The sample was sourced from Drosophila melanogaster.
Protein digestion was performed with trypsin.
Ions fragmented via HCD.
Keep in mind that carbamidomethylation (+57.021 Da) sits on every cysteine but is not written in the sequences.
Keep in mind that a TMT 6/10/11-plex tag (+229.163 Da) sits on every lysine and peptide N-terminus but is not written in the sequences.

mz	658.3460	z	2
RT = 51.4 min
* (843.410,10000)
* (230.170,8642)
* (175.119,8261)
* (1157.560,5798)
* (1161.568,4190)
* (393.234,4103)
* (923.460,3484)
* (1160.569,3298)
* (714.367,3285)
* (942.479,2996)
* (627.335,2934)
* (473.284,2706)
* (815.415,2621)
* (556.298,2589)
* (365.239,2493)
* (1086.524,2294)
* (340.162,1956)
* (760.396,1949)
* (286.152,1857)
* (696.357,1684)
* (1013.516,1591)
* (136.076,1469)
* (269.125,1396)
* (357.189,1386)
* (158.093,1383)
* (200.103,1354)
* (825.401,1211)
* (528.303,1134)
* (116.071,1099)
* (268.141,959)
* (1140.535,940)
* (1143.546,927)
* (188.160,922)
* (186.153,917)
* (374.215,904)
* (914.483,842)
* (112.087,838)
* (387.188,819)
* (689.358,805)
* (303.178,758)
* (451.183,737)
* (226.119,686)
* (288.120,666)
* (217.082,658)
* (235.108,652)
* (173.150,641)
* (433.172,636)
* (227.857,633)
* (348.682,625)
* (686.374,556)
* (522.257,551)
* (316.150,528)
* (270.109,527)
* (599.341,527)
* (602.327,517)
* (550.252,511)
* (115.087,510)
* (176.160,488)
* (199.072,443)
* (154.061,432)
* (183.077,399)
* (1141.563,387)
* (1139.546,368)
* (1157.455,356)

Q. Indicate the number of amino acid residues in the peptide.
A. Residues: 9.

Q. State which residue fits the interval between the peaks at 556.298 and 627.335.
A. Delta = 71.037; match: alanine (A) (residue mass 71.037).

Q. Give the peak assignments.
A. 175.119 y1, 303.178 y2, 374.215 y3, 473.284 y4, 602.327 y5, 689.358 y6, 760.396 y7, 923.460 y8, 393.234 b1, 556.298 b2, 627.335 b3, 714.367 b4, 843.410 b5, 942.479 b6, 1013.516 b7, 158.093 y1-NH3, 286.152 y2-NH3, 357.189 y3-NH3, 696.357 b4-H2O, 825.401 b5-H2O, 365.239 a1, 528.303 a2, 599.341 a3, 686.374 a4, 815.415 a5, 914.483 a6, 199.072 internal SE-H2O, 200.103 internal AQ, 217.082 internal SE, 235.108 internal YA, 270.109 internal ASE-H2O, 288.120 internal ASE, 316.150 internal SEV, 387.188 internal ASEV, 451.183 internal YASE, 112.087 imm. R-NH3, 136.076 imm. Y, 230.170 whole tag

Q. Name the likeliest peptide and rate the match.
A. YYASEVAQR (firm, 99%)

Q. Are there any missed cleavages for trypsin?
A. No.

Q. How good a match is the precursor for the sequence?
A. Error +0.3 ppm vs. calculated m/z 658.3458.

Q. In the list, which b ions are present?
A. b1, b2, b3, b4, b5, b6 and b7.

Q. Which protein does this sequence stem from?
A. Short/branched chain specific acyl-CoA dehydrogenase, mitochondrial (CG3902, Q95U46), residues 352 to 360 (other genes whose proteins hold it: 1).